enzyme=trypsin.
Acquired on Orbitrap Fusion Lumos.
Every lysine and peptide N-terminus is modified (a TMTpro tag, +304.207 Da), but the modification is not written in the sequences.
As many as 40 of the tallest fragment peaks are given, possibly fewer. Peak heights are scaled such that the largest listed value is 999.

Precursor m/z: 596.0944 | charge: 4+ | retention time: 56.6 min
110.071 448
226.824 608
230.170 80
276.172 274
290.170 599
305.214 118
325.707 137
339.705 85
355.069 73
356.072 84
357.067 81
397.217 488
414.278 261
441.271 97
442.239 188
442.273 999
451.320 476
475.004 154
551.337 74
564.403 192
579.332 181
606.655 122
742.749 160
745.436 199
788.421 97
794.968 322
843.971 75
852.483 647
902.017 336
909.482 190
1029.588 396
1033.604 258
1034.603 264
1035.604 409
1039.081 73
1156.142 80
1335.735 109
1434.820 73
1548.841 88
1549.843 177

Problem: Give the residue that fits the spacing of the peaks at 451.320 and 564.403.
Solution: The separation is 113.083, consistent with leucine or isoleucine (L/I) at residue mass 113.084.

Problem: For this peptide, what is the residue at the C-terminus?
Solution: Lysine [K].

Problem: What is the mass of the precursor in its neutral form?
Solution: (m/z − 1.00728) × 4 = 2380.348 Da.

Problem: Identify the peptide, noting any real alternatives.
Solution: {"HHVDVGQIRDNLEIK": "99%"}

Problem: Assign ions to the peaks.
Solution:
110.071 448 imm(H)
226.824 608 n/a
230.170 80 n/a
276.172 274 n/a
290.170 599 b2^2+
305.214 118 tag ion
325.707 137 n/a
339.705 85 b3^2+
355.069 73 n/a
356.072 84 n/a
357.067 81 n/a
397.217 488 b4^2+
414.278 261 a1
441.271 97 n/a
442.239 188 n/a
442.273 999 b1
451.320 476 y1
475.004 154 n/a
551.337 74 a2
564.403 192 y2
579.332 181 b2
606.655 122 b13^3+
742.749 160 n/a
745.436 199 y10^2+
788.421 97 b11^2+
794.968 322 y11^2+
843.971 75 y12-NH3^2+
852.483 647 y12^2+
902.017 336 y13^2+
909.482 190 b13^2+
1029.588 396 n/a
1033.604 258 n/a
1034.603 264 n/a
1035.604 409 y6
1039.081 73 n/a
1156.142 80 n/a
1335.735 109 n/a
1434.820 73 n/a
1548.841 88 n/a
1549.843 177 n/a

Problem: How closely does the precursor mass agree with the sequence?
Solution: Using the theoretical m/z of 596.0941, one obtains an error of +0.5 ppm.